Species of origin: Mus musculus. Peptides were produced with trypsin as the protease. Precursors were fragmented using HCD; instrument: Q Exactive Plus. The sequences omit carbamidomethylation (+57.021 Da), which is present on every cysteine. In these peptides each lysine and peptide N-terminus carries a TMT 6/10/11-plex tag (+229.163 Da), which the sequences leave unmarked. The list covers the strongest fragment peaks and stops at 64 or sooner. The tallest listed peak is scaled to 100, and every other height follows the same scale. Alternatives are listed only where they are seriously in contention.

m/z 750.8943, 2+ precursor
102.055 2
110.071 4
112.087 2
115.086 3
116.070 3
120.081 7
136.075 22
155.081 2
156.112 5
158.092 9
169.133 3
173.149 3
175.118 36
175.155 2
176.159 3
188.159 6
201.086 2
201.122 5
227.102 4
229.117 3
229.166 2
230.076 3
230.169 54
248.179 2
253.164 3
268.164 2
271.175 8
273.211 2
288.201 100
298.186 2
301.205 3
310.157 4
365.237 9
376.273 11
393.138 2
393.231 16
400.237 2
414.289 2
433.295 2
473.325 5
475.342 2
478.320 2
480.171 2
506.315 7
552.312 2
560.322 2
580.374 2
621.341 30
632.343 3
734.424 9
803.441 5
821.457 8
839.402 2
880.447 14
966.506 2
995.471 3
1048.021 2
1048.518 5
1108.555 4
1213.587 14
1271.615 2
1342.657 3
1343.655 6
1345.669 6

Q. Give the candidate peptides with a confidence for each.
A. YLDLSYNDIR [99%]

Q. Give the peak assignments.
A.
112.09: imm(R-17)
136.08: imm(Y)
158.09: y(1)-17
175.12: y(1)
201.12: internal-LS
229.12: internal-LD
230.08: internal-ND
230.17: cleaved tag
271.18: y(2)-17
288.20: y(2)
365.24: a(1)
393.14: internal-YND
393.23: b(1)
478.32: a(2)
480.17: internal-SYND
506.32: b(2)
621.34: b(3)
734.42: b(4)
803.44: b(5)-18
821.46: b(5)
880.45: y(7)
966.51: b(6)-18
995.47: y(8)
1108.56: y(9)
1213.59: b(8)

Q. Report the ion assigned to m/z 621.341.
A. The ion observed at m/z 621.341 is b(3). It represents the first 3 residues (YLD), charge 1+.

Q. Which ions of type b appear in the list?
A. b1, b2, b3, b4, b5 and b8.

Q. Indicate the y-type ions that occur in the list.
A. y1, y2, y7, y8 and y9.

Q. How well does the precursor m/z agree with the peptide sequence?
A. m/z (calc) = 750.8984; error = -5.5 ppm.